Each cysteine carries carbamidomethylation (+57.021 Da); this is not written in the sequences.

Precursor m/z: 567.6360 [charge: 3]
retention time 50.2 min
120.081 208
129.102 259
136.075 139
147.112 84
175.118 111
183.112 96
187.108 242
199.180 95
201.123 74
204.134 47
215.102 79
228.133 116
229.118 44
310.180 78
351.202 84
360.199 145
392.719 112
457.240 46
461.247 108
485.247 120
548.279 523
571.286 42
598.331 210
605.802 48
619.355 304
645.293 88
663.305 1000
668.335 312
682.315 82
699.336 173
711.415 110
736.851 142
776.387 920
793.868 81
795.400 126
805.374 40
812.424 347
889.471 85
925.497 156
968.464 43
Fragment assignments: 175.118 (y1), 187.108 (a2), 201.123 (int ID-CO), 215.102 (b2), 228.133 (int NL), 229.118 (int ID), 360.199 (y3), 457.240 (b3), 461.247 (y4), 485.247 (int K(gg)GAN), 548.279 (y5), 645.293 (y6-H2O), 663.305 (y6), 682.315 (b6-NH3), 699.336 (b6), 776.387 (y7), 795.400 (b7-NH3), 812.424 (b7), 889.471 (y8)
Candidates:
* DVK(gg)GANLLIDSTGQR (prob. 99%)
Mods: a diglycine remnant of ubiquitin on K3
Molecular formula: C70H121N23O26
Calculated mass: 1699.8853 Da
Precursor mass error: +0.5 ppm
Bond coverage: 10 of 14
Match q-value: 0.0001
Protein: Mitogen-activated protein kinase kinase kinase 1 (Map3k1, P53349)
Protein positions: 1350-1364
Protein's organism: Mus musculus
Neutral mass: 1699.886 Da

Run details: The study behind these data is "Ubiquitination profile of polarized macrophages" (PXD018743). Derived from Mus musculus. Conditions of this sample: material: macrophages; treatment: lipopolysaccharide; extract: K-ε-GG ubiquitin remnant peptide enrichment. Digest: trypsin. Instrument: Q Exactive (fragmentation by HCD).